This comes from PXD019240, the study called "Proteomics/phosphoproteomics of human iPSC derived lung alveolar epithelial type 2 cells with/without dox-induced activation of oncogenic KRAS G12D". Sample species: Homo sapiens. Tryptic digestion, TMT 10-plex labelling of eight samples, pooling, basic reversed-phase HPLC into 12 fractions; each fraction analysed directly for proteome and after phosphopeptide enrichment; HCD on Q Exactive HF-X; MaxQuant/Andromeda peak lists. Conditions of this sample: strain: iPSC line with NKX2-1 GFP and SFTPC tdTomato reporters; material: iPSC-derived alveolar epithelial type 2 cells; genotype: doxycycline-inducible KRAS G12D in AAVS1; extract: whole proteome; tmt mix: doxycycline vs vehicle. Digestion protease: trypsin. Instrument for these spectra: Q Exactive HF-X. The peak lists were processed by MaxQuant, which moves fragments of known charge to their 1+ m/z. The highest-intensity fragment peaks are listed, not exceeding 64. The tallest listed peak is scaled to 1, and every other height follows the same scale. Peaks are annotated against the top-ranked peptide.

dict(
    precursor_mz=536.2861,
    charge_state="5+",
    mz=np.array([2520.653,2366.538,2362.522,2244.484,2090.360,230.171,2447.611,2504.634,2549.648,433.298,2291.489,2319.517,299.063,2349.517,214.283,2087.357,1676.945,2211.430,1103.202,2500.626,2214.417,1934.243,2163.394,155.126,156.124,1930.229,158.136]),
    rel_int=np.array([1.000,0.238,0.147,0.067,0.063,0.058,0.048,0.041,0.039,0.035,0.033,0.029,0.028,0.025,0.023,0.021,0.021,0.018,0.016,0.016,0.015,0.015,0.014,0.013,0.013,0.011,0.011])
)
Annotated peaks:
* 230.171 = tag ion
* 1676.945 = b9
Peptide matches:
  (tmt)-DESK(tmt)K(tmt)TANDMIHAENMR | 0.60